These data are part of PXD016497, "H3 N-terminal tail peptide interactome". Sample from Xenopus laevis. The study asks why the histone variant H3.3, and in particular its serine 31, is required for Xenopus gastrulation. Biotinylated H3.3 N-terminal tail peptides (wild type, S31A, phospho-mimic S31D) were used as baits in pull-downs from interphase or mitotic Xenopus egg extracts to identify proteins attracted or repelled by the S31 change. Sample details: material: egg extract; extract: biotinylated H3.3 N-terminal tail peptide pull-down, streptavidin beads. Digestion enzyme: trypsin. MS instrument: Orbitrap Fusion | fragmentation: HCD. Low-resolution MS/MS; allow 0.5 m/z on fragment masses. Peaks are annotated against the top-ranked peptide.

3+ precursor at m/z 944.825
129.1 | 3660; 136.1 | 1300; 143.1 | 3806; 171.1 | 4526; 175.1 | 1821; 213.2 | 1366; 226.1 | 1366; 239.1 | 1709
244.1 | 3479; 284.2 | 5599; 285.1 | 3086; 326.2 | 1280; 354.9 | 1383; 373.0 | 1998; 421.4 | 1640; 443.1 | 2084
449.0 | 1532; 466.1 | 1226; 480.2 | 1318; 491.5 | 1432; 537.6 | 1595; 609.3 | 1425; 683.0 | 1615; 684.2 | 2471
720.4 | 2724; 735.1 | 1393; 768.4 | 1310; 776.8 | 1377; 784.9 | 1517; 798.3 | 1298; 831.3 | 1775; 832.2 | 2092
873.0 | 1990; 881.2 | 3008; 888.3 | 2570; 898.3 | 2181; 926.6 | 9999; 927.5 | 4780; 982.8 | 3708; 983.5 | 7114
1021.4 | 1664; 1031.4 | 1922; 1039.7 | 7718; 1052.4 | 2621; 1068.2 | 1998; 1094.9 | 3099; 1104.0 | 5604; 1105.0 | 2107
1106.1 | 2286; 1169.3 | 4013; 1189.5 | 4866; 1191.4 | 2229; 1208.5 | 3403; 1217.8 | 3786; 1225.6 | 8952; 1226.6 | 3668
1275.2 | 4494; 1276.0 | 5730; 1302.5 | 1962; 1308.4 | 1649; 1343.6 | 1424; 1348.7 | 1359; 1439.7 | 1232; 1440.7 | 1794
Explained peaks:
136.1,imm(Y)
143.1,a2+
171.1,b2+
175.1,y1+
284.2,b3+
466.1,y4+
480.2,b5-NH3+
609.3,b6-NH3+
720.4,y12++
776.8,y13++
888.3,y23+++
898.3,y15++
926.6,y16++
983.5,y17++
1039.7,y18++
1052.4,y9+
1104.0,y19++
1189.5,y10+
1225.6,y21++
1275.2,y22++
1302.5,y11+
1439.7,y12+
Best match: GILVNEEILGNQIHLHVTQEEYGAR, probability 99%
Formula: C124H198N36O40 | Intensity explained: 47% | Backbone bonds with an ion: 15 of 24 | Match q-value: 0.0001 | Source protein: Translation initiation factor eIF2B subunit epsilon (eif2b5.S, A0A974CRK6) | Organism: Xenopus laevis | Precursor neutral mass: 2831.453 Da | Stretches of unproven order: G1-I2, N5-E6, N11-Q12, V17-E21, Y22-A24